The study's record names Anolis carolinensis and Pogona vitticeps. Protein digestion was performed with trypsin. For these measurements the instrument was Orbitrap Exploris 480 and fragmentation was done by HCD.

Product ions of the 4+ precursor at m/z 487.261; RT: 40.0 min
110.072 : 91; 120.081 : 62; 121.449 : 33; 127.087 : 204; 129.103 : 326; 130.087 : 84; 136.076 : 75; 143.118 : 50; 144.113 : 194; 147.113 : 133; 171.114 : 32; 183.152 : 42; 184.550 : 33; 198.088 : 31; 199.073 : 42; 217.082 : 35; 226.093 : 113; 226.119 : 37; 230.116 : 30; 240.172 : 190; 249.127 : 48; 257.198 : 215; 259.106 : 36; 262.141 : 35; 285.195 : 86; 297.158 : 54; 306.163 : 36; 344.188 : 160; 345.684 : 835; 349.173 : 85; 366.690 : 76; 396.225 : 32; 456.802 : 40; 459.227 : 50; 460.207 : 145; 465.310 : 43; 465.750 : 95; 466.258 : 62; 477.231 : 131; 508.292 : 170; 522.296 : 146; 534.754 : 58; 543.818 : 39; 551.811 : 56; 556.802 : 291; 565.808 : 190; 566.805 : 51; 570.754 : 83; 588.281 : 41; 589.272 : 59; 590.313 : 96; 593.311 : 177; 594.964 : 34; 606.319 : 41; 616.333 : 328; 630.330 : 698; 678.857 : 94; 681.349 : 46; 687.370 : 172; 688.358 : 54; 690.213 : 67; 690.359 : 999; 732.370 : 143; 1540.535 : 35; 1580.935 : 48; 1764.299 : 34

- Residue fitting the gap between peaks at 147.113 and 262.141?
  Gap 115.028: aspartate (D), residue mass 115.027.

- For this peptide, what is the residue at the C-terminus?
  Lysine (K)

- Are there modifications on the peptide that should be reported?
  No, none to report.

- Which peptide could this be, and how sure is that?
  {"VRAENRFGISEPLQSDK": "secure, 99%"}

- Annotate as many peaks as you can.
  120.081 (immonium F) | 129.103 (y1-H2O) | 130.087 (y1-NH3) | 147.113 (y1) | 230.116 (y4-H2O^2) | 262.141 (y2) | 344.188 (y6^2) | 349.173 (y3) | 460.207 (y4-NH3) | 465.750 (b8^2) | 477.231 (y4) | 522.296 (b9^2) | 556.802 (b10-H2O^2) | 565.808 (b10^2) | 590.313 (y5) | 630.330 (b11^2) | 678.857 (b12^2) | 687.370 (y6)

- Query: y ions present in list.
  y1, y2, y3, y4, y5 and y6.

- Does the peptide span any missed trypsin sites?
  Cleavage was missed after R2 and R6, for a total of 2.